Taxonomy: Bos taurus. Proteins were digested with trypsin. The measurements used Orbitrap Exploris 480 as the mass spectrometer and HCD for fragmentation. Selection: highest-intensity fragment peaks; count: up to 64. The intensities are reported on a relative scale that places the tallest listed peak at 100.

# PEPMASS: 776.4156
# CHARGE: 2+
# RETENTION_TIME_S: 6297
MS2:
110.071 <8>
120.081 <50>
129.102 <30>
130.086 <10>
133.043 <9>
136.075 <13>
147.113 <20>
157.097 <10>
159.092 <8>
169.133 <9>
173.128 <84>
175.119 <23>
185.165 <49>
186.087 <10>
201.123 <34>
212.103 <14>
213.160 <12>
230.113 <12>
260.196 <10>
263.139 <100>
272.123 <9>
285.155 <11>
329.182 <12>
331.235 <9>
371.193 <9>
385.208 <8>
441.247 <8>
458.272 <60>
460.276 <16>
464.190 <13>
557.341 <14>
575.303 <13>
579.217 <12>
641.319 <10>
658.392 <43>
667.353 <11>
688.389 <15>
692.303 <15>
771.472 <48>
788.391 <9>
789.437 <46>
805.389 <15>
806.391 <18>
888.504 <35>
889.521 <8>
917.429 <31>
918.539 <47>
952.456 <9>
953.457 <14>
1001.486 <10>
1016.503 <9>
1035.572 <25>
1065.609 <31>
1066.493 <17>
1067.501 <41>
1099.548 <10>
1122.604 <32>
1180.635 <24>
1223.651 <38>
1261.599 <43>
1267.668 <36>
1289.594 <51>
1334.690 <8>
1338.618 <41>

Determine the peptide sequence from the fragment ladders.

The precursor at m/z 776.4156 with charge 2+ has a neutral mass of 1550.817 Da.

Beginning at water plus a proton (19.018), read the y ions from the C-terminus:
y1 175.119: +156.101 = R
y ion 458.272: +283.153 = residues not identified by this step
y ion 557.341: +99.069 = V
y ion 658.392: +101.051 = T
y ion 771.472: +113.080 = L/I
y ion 918.539: +147.067 = F
y ion 1065.609: +147.070 = F
y ion 1180.635: +115.026 = D
y ion 1267.668: +87.033 = S
Last y ion to whole peptide (MH+): 284.16 = a gap (could be Q + R, in either order)

Start at 1.007 (a proton) and follow the b series from the N-terminus:
b ion 157.097: +156.090 = a gap (could be R, or G + V, in either order)
b ion 285.155: +128.058 = Q

So far the sequence reads {156.090}QSDFFLTV{283.153}R, with masses in place of the unread parts. Each L may be isoleucine.

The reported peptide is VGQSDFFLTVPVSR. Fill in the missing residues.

The gap of 156.090 is VG, calculated 156.090.
The gap of 283.153 is PVS, calculated 283.153.
Calculated mass 1550.809 Da; observed 1550.817 Da.

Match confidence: confident, 99%
Explained peaks: 120.081 is F immonium, 129.102 is a2, 157.097 is b2, 175.119 is y1, 285.155 is b3, 441.247 is y4-NH3, 458.272 is y4, 557.341 is y5, 658.392 is y6, 771.472 is y7, 918.539 is y8, 1065.609 is y9, 1180.635 is y10, 1267.668 is y11